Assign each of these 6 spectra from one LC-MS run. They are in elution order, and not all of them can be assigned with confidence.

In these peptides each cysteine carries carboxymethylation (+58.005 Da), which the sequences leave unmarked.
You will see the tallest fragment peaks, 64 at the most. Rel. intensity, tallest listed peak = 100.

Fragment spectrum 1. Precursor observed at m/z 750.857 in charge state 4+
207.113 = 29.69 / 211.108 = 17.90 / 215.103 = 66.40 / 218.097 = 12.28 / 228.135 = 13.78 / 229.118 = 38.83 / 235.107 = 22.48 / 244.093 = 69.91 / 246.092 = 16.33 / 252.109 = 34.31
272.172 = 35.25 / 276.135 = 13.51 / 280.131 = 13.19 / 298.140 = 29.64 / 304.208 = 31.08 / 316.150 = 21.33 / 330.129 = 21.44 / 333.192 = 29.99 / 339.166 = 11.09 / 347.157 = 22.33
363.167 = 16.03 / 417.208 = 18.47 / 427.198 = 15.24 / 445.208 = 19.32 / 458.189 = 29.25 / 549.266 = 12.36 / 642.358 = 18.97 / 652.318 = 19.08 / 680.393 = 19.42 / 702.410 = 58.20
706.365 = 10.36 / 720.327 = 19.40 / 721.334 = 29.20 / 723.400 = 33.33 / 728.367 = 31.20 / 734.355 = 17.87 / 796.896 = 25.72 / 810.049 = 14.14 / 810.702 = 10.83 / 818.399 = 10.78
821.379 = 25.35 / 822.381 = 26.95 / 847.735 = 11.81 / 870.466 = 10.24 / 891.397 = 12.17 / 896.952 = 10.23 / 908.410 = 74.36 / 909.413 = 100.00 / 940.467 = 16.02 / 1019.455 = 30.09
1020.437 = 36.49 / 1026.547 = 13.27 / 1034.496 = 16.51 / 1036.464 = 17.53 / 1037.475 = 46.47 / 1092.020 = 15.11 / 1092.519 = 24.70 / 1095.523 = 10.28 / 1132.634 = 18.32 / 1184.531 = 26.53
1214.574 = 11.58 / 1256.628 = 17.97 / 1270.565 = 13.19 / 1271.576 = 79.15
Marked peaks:
215.10 → b2
330.13 → b3
458.19 → b4
721.33 → y6
728.37 → y13²⁺
796.90 → y14²⁺
810.05 → y22³⁺
818.40 → y7
847.74 → y23³⁺
896.95 → y16²⁺
908.41 → b25³⁺
940.47 → y17²⁺
1034.50 → y19²⁺
1092.02 → y20²⁺
1092.52 → y20²⁺+i
1214.57 → y22²⁺
Candidate: DVDQINMDSTSSLHGSSLHRPSTEQTR with an M+2 precursor [very high, 98%]
Formula: C120H196N40O48S
Theoretical neutral mass: 2997.3846 Da
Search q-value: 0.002
Order not shown by the fragments: D1-V2, N6-M7, S9-T10, S12-L13, G15-R20, S22-Q25, T26-R27

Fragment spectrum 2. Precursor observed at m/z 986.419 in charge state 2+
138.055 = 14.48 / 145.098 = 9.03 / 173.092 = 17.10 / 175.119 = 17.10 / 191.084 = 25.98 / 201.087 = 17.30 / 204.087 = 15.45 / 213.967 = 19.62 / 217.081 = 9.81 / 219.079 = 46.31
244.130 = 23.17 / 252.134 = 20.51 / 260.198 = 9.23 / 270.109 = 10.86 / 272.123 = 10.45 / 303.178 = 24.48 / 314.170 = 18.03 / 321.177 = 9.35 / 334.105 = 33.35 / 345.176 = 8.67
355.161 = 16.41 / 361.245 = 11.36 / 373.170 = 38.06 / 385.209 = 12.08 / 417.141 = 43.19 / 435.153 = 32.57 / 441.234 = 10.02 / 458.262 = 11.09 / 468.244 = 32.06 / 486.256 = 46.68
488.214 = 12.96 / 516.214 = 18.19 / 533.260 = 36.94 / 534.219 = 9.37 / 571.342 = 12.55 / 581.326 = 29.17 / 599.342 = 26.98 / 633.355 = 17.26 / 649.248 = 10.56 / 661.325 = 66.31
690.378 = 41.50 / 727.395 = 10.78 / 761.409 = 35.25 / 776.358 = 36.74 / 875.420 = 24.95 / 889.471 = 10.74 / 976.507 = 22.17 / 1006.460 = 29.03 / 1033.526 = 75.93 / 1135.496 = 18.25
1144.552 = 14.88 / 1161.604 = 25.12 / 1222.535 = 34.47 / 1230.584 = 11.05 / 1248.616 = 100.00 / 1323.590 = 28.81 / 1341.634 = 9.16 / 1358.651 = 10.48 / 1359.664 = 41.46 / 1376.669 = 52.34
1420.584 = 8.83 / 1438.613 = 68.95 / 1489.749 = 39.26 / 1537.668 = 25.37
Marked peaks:
175.12 → y1
191.08 → a2
219.08 → b2
270.11 → b3-CH4SO
272.12 → internal-VN(deam)G
303.18 → y2
334.11 → b3
417.14 → b4-H2O
435.15 → b4
516.21 → b5-H2O
533.26 → y4
534.22 → b5
649.25 → b6
661.33 → y6
776.36 → y7
875.42 → y8
1006.46 → y9
1135.50 → y10
1222.54 → y11
1323.59 → y12
1420.58 → y13-H2O
1438.61 → y13
1537.67 → y14
Candidate: M(ox)ADTVDTSEMVN(deam)GATEQR [very high, 99%]
Formula: C76H126N22O35S2
Theoretical neutral mass: 1970.8197 Da
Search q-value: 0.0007
Order not shown by the fragments: M1-A2, G13-A14, T15-E16

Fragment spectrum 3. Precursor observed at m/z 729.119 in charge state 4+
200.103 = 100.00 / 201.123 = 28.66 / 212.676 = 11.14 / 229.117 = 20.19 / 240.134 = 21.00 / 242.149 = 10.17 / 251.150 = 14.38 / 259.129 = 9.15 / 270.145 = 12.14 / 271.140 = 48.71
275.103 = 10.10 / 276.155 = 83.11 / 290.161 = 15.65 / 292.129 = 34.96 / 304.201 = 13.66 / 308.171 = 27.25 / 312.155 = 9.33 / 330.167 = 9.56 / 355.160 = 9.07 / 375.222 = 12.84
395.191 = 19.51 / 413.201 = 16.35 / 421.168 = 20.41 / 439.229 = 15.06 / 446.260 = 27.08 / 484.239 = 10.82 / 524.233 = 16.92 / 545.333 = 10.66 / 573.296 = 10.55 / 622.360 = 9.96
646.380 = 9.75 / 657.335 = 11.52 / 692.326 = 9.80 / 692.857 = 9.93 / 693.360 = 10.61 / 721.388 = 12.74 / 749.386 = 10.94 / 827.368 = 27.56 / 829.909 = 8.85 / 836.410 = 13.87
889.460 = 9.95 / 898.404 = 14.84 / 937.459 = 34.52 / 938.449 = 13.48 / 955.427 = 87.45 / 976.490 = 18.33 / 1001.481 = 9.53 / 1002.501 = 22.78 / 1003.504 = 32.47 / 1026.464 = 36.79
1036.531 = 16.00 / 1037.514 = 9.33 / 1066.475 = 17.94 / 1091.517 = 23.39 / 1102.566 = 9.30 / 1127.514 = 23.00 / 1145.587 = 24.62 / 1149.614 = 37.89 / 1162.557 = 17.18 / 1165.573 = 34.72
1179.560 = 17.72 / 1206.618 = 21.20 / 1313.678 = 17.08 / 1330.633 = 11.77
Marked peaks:
200.10 → b2
240.13 → internal-APA
259.13 → y2-NH3
271.14 → b3
276.16 → y2
355.16 → internal-PAAN(deam)
375.22 → y3
395.19 → internal-PPAE
439.23 → b5
446.26 → y4
484.24 → internal-EEPK
524.23 → internal-PPAEE
545.33 → y5
646.38 → y6
889.46 → y8
976.49 → y9
1091.52 → y10
1162.56 → y11
Candidate: AQAPAPPAEEPKPVEAPAAN(deam)SDQTVAVKE [high, 90%]
Formula: C126H201N33O46
Theoretical neutral mass: 2912.4403 Da
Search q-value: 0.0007
Order not shown by the fragments: A1-Q2, P4-A5, P6-A18, D22-Q23, K28-E29

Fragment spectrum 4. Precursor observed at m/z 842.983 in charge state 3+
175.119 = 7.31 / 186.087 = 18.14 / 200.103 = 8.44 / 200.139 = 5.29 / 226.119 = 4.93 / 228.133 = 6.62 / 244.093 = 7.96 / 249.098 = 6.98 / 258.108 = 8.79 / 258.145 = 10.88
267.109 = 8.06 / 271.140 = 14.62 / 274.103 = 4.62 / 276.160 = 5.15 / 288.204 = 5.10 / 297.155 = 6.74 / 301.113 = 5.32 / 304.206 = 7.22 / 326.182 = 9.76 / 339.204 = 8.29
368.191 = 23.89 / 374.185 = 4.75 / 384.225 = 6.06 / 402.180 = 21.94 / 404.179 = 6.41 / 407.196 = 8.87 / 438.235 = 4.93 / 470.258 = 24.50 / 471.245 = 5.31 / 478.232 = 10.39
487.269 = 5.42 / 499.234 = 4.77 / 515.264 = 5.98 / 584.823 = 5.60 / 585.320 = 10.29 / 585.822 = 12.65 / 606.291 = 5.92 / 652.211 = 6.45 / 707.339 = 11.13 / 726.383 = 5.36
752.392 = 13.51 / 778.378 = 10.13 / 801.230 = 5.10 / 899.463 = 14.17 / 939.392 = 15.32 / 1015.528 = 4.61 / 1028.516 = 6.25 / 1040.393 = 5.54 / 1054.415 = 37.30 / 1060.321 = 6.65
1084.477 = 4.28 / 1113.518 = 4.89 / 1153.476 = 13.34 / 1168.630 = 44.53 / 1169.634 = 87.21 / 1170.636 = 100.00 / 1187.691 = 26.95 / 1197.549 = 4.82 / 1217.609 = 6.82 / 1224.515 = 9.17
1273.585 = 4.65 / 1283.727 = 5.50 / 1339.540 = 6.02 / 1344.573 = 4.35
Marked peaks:
186.09 → b2
258.15 → y2-H2O
276.16 → y2
301.11 → b3
407.20 → y3
478.23 → y4
606.29 → y5
707.34 → y6
778.38 → y7
801.23 → b7
939.39 → y8
1040.39 → y18²⁺
1054.42 → y9
1060.32 → b9
1153.48 → y10
1224.52 → y11
1339.54 → y12
Candidate: NADM(ox)SEDMQQDAVDCATQAMEK, carrying a sodium ion in place of a proton (+21.982 Da) at an undetermined site [high, 85%] / another sequence or form [very low, 15%]

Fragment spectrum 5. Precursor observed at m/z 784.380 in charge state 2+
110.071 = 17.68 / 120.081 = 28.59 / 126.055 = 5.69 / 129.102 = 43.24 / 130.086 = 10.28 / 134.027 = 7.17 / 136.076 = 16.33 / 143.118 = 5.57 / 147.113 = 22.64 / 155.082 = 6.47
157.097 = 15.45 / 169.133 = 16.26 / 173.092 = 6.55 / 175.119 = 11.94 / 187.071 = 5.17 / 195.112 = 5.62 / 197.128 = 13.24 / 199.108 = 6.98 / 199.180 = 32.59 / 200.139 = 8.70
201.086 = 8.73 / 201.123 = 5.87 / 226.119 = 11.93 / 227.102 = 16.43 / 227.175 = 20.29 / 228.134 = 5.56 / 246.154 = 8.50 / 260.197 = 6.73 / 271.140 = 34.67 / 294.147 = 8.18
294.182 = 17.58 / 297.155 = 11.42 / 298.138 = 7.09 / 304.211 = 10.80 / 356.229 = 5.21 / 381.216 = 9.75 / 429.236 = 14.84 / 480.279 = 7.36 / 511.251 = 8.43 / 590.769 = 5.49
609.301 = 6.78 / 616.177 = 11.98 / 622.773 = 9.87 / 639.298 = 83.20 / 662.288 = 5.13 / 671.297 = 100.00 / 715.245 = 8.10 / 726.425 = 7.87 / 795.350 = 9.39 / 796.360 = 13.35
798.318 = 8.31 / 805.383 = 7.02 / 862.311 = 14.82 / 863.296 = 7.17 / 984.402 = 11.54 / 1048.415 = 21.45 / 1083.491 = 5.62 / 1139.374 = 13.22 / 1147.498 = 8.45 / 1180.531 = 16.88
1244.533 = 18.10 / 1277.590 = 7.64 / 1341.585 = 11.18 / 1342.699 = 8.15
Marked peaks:
120.08 → immonium F
129.10 → y1-H2O
130.09 → y1-NH3
147.11 → y1
199.18 → a2
227.18 → b2
294.15 → y2
294.18 → internal-PPV
381.22 → internal-PPVS
480.28 → internal-PPVSV
590.77 → y10-CH4SO²⁺
616.18 → y4
622.77 → y10²⁺
639.30 → y11-CH4SO²⁺
662.29 → y11-H2O²⁺
671.30 → y11²⁺
715.25 → y5
798.32 → y6-CH4SO
862.31 → y6
1048.42 → y8
1083.49 → y9-CH4SO
1180.53 → y10-CH4SO
1244.53 → y10
1277.59 → y11-CH4SO
1341.59 → y11
Candidate: ILPPVSVFVCCM(ox)K [very high, 99%]
Formula: C70H114N14O20S3
Theoretical neutral mass: 1566.7496 Da
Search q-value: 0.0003
Order not shown by the fragments: P4-V5, S6-V7

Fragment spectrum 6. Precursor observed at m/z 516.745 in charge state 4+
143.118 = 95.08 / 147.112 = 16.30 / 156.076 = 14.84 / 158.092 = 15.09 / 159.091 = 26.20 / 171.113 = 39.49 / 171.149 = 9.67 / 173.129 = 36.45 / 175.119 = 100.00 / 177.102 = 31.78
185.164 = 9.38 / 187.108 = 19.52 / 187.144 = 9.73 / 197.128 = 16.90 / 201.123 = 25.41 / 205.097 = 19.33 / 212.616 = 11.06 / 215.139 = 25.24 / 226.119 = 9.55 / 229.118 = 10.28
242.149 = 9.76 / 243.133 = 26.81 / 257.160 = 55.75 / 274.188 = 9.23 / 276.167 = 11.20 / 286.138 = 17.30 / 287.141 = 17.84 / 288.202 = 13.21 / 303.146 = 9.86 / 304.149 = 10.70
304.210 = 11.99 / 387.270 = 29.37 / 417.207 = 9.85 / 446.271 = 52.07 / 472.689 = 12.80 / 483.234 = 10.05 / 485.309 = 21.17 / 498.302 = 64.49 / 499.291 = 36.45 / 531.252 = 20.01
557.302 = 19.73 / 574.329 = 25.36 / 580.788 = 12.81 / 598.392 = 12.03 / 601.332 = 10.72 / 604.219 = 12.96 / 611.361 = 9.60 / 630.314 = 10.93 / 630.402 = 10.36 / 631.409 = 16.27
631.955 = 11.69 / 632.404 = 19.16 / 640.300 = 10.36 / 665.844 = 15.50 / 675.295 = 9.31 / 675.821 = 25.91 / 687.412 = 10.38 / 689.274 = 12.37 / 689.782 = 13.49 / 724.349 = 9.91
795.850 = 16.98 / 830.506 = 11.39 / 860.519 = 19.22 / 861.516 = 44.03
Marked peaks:
143.12 → a2
158.09 → y1-NH3
171.11 → b2
175.12 → y1
276.17 → y2
446.27 → y4
557.30 → y5-NH3
574.33 → y5
687.41 → y6
795.85 → y13²⁺
Candidate: AVGFVSEDEYLEIQGITR with a calcium ion in place of two protons (+37.947 Da); the site is not settled [low, 40%] / another sequence or form [low, 60%]

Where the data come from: Organisms in this study: Callithrix jacchus and Mus musculus. Postsynaptic density purified by differential and sucrose gradient centrifugation; reduction, carboxymethylation, desalting, trypsin digestion; nano-LC C18 250 min gradient on Q Exactive HF-X, positive mode, top-10 data-dependent acquisition, label-free quantification. Sample details: health: normal; time: adult; extract: postsynaptic density fraction. Digestion was done with trypsin. The instrument in this experiment was Q Exactive HF-X; ions were fragmented by HCD.